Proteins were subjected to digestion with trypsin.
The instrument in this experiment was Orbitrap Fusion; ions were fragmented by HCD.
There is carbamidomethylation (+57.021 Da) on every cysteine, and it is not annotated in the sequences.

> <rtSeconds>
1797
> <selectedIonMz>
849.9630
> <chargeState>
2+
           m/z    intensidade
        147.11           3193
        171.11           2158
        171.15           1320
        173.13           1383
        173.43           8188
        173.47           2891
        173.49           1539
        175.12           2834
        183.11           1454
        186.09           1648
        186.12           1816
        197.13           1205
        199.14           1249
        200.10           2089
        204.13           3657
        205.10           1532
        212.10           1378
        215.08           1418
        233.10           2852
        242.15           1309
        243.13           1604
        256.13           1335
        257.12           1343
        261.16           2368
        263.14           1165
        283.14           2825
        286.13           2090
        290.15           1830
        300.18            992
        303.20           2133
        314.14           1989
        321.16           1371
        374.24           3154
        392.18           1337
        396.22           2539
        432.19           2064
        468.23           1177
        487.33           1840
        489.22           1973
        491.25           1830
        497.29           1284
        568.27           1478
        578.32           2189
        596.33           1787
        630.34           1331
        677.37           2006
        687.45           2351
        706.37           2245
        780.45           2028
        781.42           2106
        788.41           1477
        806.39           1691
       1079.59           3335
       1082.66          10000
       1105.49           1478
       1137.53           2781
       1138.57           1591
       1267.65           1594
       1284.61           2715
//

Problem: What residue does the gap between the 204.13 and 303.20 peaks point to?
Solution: With a residue mass of 99.07, valine (V) matches the gap of 99.07.

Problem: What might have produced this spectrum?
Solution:
- MTAQGQPNAITVLAVGK	almost certain

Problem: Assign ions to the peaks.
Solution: y_1 (147.11) | y_2 (204.13) | y_3 (303.20) | y_4 (374.24) | y_5 (487.33) | y_7 (687.45) | y_11 (1082.66) | b_2 (233.10) | b_4 (432.19) | b_5 (489.22) | y_2-H2O (186.12) | b_2-H2O (215.08) | b_3-H2O (286.13) | a_2 (205.10) | int. GQP (283.14) | int. QGQ (314.14) | int. PNAI (396.22)